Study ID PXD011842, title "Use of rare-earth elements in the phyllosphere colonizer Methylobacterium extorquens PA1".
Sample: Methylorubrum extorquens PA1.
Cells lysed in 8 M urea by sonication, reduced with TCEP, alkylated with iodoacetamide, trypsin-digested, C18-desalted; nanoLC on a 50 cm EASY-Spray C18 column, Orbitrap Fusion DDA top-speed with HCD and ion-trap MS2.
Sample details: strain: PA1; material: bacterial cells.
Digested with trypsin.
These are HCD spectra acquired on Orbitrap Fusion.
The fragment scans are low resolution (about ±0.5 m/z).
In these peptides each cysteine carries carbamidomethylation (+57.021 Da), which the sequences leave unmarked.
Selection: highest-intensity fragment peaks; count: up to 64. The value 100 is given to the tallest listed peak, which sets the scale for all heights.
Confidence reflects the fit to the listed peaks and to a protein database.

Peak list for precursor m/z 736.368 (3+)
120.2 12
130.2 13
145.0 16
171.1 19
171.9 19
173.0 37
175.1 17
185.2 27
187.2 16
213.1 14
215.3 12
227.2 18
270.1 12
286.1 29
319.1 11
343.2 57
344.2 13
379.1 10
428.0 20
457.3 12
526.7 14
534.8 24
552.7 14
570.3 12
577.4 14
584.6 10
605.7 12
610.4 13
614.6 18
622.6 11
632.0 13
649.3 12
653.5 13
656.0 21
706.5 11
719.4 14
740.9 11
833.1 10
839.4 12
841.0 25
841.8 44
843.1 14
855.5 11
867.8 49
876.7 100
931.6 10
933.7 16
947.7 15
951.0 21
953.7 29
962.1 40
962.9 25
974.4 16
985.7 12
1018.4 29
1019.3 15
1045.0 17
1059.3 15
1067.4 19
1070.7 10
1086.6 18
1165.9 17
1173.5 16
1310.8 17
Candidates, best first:
  (+43.01)-ELGIATVAVHSTADADAMHVR | 90%
Mods: carbamylation on the N-terminus
Monoisotopic mass: 2206.0801 Da
Share of listed intensity explained: 34%
Source protein: Biotin carboxylase (accC, A0A1S1P342)
Taxon: Methylorubrum extorquens
Measured neutral mass: 2206.082 Da
Peak identities: a1 = 145.0, b1 = 173.0, y1 = 175.1, b2 = 286.1, b3 = 343.2, b6-H2O = 610.4, y18^3 = 622.6, y12^2 = 656.0, y16^2 = 841.0, y17^2 = 876.7, y9 = 985.7, y20^2 = 1018.4, y10 = 1086.6, y11 = 1173.5, y12 = 1310.8